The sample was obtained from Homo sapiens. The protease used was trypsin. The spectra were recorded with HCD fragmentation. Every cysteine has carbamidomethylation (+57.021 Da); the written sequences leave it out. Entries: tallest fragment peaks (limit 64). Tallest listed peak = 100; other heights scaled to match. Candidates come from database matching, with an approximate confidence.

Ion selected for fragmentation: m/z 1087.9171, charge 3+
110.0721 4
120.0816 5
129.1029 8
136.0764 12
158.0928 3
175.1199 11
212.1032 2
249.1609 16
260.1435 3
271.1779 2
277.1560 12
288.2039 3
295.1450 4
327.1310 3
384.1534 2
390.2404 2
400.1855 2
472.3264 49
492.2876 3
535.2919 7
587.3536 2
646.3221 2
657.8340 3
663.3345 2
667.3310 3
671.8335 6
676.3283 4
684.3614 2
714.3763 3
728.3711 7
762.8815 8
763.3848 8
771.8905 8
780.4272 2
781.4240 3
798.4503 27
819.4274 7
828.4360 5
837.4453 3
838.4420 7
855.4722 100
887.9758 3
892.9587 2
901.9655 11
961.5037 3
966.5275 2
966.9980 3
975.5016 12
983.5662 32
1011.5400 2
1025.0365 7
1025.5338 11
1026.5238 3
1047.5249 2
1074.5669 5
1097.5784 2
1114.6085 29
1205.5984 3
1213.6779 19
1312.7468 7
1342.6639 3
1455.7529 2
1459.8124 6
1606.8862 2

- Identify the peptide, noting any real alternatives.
  * IYLNGDGTGRGTHLSLFFVVMKGPNDALLR | 99%

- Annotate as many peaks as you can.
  {"immonium H": 110.0721, "immonium F": 120.0816, "immonium Y": 136.0764, "y1-NH3": 158.0928, "y1": 175.1199, "PN internal": 212.1032, "a2": 249.1609, "MK internal": 260.1435, "y2-NH3": 271.1779, "b2": 277.1560, "y2": 288.2039, "FF internal": 295.1450, "PND internal": 327.1310, "GPND internal": 384.1534, "b3": 390.2404, "LNGD internal": 400.1855, "y4": 472.3264, "y9(2+)": 492.2876, "y5": 587.3536, "b13(2+)": 671.8335, "b6": 676.3283, "b14(2+)": 728.3711, "b15-H2O(2+)": 762.8815, "b15-H2O(2+) M+1": 763.3848, "b15(2+)": 771.8905, "y7-NH3": 781.4240, "y7": 798.4503, "b16-H2O(2+)": 819.4274, "b16(2+)": 828.4360, "y8-NH3": 838.4420, "y8": 855.4722, "b17-H2O(2+)": 892.9587, "b17(2+)": 901.9655, "b18(2+)": 975.5016, "y9": 983.5662, "b19(2+)": 1025.0365, "b19(2+) M+1": 1025.5338, "b10": 1047.5249, "b20(2+)": 1074.5669, "y10-NH3": 1097.5784, "y10": 1114.6085, "b12": 1205.5984, "y11": 1213.6779, "y12": 1312.7468, "b13": 1342.6639, "b14": 1455.7529, "y13": 1459.8124, "y14": 1606.8862}

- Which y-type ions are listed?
  y1, y2, y4, y5, y7, y8, y9, y10, y11, y12, y13 and y14.